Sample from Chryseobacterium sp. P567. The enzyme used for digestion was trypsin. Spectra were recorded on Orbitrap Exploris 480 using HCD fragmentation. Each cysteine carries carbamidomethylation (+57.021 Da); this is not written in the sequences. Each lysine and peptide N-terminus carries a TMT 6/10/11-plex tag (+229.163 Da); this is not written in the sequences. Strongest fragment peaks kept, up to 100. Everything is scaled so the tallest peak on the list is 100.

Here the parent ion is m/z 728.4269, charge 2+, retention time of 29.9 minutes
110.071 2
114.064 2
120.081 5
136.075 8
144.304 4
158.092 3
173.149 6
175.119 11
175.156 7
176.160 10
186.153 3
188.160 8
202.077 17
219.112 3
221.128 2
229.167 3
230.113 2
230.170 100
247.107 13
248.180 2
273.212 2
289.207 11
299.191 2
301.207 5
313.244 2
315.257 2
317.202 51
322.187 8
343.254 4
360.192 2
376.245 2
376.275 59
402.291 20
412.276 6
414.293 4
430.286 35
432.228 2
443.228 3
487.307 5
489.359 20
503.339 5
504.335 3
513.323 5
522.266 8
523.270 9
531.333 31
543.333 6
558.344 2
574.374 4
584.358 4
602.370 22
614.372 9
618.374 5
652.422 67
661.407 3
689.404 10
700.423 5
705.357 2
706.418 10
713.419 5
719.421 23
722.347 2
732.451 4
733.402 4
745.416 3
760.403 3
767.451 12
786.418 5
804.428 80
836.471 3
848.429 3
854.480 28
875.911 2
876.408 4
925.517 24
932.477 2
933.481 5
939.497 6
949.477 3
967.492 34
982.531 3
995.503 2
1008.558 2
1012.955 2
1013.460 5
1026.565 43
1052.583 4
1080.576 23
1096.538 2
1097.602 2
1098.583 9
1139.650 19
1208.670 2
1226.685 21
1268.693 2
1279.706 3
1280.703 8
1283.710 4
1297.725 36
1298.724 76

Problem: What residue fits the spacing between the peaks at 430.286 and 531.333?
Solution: The observed gap, 101.047, agrees with the residue mass of threonine (T), 101.048.

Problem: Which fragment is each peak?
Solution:
mz,ion
376.275,y1 +K
489.359,y2 +L
652.422,y3 +Y
767.451,y4 +D
854.480,y5 +S
925.517,y6 +A
1026.565,y7 +T
1139.650,y8 +I
317.202,b1 +S
430.286,b2 +I
531.333,b3 +T
602.370,b4 +A
689.404,b5 +S
804.428,b6 +D
967.492,b7 +Y
1080.576,b8 +L
836.471,y5-H2O
1008.558,y7-H2O
412.276,b2-H2O
513.323,b3-H2O
584.358,b4-H2O
786.418,b6-H2O
949.477,b7-H2O
289.207,a1
402.291,a2
503.339,a3
574.374,a4
661.407,a5
939.497,a7
1052.583,a8
719.421,parent-H2O²⁺
136.075,imm(Y)
230.170,tag ion

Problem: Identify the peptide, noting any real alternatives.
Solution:
1. SITASDYLK	0.99

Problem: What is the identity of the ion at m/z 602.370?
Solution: m/z 602.370, ion b4, the first 4 residues (SITA), charge 1+.

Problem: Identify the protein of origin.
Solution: DUF2723 domain-containing protein (EU348_11280, A0A411DN68, Chryseobacterium indologenes), residues 459 to 467.

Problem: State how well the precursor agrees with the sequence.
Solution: m/z (calc) = 728.4266; error = +0.4 ppm.